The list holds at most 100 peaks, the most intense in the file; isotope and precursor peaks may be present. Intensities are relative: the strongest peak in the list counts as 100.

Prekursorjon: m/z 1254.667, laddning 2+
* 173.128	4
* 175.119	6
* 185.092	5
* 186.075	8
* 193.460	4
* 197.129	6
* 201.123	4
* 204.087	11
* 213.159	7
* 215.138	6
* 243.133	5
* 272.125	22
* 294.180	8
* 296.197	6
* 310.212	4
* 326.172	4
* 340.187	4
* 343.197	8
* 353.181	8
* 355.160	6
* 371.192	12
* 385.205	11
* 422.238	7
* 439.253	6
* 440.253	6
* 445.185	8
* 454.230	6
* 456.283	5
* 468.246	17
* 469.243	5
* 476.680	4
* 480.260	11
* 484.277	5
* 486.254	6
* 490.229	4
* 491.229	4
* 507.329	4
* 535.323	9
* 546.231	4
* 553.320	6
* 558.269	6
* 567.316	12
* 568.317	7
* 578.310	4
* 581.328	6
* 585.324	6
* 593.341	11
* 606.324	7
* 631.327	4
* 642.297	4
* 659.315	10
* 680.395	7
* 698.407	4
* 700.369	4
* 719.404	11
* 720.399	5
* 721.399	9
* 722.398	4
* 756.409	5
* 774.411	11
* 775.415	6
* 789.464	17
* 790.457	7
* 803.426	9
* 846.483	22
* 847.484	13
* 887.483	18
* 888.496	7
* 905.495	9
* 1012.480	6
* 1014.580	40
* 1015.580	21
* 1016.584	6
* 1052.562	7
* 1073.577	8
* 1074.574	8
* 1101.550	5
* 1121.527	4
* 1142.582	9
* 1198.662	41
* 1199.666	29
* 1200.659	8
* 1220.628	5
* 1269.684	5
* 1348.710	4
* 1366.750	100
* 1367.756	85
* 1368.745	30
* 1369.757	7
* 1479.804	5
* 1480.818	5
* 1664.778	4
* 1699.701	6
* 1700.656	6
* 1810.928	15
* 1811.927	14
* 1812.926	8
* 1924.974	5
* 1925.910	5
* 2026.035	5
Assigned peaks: 294.180 = y2; 480.260 = y3; 593.341 = y4; 789.464 = y6; 846.483 = y7; 1014.580 = y9; 1198.662 = y11; 1269.684 = y12; 1366.750 = y13; 1810.928 = y17; 272.125 = b3; 371.192 = b4; 484.277 = b5; 585.324 = b6; 698.407 = b7; 1142.582 = b11; 353.181 = b4-H2O; 567.316 = b6-H2O; 680.395 = b7-H2O; 1012.480 = b10-NH3; 343.197 = a4; 456.283 = a5; 185.092 = PS internal; 197.129 = PV internal; 213.159 = VI internal; 215.138 = IT internal; 310.212 = PVL internal; 385.205 = GDVI internal; 422.238 = PAGPV internal; 445.185 = LGC[Carbamidomethyl]N internal; 535.323 = PAGPVL internal; 568.317 = b6-H2O isotope; 847.484 = y7 isotope; 1015.580 = y9 isotope; 1016.584 = y9 2nd isotope; 1199.666 = y11 isotope; 1367.756 = y13 isotope; 1811.927 = y17 isotope; 1812.926 = y17 2nd isotope
Proposed sequence: VGDVITLGC[Carbamidomethyl]NIPAPSPAGPVLWFK 0.99
PTMs: carbamidomethylation on C9; Elemental formula: C117H182N28O31S; Calculated mass: 2507.3247 Da; Explained intensity: 60%; Protein: Uncharacterized protein (SIRPD, A0AC11EES5); Location: 45-68; Neutral mass: 2507.319 Da

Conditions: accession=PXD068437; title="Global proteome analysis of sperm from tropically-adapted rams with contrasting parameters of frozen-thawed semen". Species: Ovis aries. Sample conditions: strain: hair sheep. The digestion used trypsin. The data come from Q Exactive Plus.